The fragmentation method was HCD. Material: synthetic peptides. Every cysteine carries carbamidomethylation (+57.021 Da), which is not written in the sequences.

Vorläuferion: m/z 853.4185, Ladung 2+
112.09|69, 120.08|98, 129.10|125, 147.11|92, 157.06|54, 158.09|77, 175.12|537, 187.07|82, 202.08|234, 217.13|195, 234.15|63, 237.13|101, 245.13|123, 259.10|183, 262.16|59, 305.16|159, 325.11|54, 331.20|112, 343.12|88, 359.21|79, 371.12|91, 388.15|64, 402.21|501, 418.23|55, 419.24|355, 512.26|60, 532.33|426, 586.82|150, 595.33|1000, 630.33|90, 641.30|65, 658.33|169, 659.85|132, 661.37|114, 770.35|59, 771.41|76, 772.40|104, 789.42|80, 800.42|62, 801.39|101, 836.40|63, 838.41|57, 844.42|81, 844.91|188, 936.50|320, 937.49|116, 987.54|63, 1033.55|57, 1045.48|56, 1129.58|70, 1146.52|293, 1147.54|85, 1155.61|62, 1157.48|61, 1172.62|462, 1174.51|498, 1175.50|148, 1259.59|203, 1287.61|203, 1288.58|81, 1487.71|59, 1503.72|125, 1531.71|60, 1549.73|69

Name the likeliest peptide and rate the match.
SNGEEPRFQELPFR
Match confidence: 0.99
Runners-up: nothing close

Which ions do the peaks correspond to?
112.09 immonium R-NH3, 120.08 immonium F, 158.09 y1-NH3, 175.12 y1, 187.07 int(GE), 202.08 b2, 217.13 int(PF-CO), 245.13 int(PF), 259.10 b3, 305.16 y2-NH3, 371.12 b4-NH3, 388.15 b4, 402.21 y3-NH3, 419.24 y3, 532.33 y4, 586.82 y9-NH3++, 595.33 y9++, 658.33 int(PRFQE), 659.85 y10++, 661.37 y5, 770.35 b7, 771.41 y6-H2O, 772.40 y6-NH3, 789.42 y6, 801.39 y13-NH3++, 844.42 parent-H2O++, 844.91 parent-NH3++, 936.50 y7, 1045.48 b9, 1146.52 a10, 1157.48 b10-NH3, 1172.62 y9-NH3, 1174.51 b10, 1287.61 b11, 1487.71 y12-NH3, 1503.72 a13, 1531.71 b13

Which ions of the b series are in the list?
b2, b3, b4, b7, b9, b10, b11 and b13.

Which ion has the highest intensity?
At m/z 595.33: y9++, corresponding to the last 9 residues (PRFQELPFR), charge 2+.

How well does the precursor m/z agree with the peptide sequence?
Calculation gives m/z 853.4183, hence an error of +0.3 ppm.

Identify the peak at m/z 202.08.
The peak at m/z 202.08 is assigned to b2, which represents the first 2 residues (SN), charge 1+.